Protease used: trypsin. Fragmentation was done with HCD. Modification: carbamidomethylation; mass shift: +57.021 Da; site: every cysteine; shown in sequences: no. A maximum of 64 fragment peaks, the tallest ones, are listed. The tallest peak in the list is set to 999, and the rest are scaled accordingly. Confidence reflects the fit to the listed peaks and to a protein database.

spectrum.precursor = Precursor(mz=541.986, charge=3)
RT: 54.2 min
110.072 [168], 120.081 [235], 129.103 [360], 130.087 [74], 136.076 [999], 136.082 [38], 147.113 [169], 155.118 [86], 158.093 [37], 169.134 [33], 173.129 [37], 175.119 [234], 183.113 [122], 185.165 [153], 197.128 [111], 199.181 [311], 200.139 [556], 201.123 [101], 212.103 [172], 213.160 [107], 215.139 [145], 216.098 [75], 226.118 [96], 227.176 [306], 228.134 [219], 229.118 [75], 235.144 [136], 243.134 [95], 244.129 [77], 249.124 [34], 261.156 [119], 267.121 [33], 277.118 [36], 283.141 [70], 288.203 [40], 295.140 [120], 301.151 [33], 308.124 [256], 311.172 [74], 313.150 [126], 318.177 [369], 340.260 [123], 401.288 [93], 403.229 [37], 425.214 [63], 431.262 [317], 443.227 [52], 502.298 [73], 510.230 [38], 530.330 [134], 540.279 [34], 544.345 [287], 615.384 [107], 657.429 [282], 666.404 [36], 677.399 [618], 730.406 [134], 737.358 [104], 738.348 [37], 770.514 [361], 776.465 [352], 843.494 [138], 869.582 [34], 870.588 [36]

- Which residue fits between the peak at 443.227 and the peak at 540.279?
  The peaks are 97.052 apart, matching proline (P) with residue mass 97.053.

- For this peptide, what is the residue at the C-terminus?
  Lysine, written K.

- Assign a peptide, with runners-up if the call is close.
  NLTNPNTVIILIGNK - 99%

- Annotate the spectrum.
  147.113: y1; 261.156: y2; 318.177: y3; 431.262: y4; 544.345: y5; 657.429: y6; 770.514: y7; 869.582: y8; 228.134: b2; 443.227: b4; 540.279: b5; 129.103: y1-18; 130.087: y1-17; 244.129: y2-17; 301.151: y3-17; 311.172: b3-18; 425.214: b4-18; 737.358: b7-18; 738.348: b7-17; 200.139: a2; 295.140: int. TNP-18; 313.150: int. TNP; 340.260: int. IIL; 870.588: y8+i